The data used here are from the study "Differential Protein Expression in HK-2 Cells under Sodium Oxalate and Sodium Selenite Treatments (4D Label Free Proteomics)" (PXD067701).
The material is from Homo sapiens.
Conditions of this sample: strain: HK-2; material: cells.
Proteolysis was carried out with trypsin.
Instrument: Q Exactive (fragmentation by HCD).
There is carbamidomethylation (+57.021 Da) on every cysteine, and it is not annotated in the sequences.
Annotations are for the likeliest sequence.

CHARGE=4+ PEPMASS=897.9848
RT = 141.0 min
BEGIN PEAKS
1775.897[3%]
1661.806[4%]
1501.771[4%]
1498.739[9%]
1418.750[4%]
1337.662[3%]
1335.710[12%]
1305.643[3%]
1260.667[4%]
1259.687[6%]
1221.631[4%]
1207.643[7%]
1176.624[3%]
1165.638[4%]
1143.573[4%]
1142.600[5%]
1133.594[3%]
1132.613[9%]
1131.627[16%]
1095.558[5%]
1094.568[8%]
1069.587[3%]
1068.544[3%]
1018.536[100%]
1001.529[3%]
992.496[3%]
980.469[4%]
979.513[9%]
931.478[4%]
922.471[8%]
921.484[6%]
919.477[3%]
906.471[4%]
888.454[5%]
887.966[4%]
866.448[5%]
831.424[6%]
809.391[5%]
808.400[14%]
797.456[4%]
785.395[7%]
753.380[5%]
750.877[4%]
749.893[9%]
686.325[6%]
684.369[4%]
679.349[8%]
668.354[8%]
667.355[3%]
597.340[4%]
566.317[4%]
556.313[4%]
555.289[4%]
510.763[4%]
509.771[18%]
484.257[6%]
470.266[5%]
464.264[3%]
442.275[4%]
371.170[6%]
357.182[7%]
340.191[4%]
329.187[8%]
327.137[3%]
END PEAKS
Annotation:
327.137: YY internal
329.187: a4
340.191: PIE internal
357.182: b4
371.170: NQQ internal
442.275: a5
464.264: y4
470.266: b5
484.257: LNQQ internal
509.771: y9(2+)
566.317: y10(2+)
668.354: b13(2+)
679.349: y6
686.325: PIESQM internal
749.893: b14(2+)
808.400: y7
831.424: b15(2+)
887.966: b16(2+)
921.484: y8
922.471: b17-18(2+)
931.478: b17(2+)
979.513: b18-17(2+)
1001.529: y9-17
1018.536: y9
1094.568: b11
1131.627: y10
1165.638: b21(2+)
1207.643: b12
1259.687: y11
1335.710: b13
1501.771: y13
1661.806: b15
Match: GEGILITSHGELQYYLSLLNQQLPIESQMVSK (almost certain, 99%)
Modifications: none
Elemental formula: C160H258N40O51S
Share of listed intensity explained: 70%
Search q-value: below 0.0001
Protein match: U5 small nuclear ribonucleoprotein 200 kDa helicase (SNRNP200, O75643)
Residues: 865-896
Neutral mass: 3587.910 Da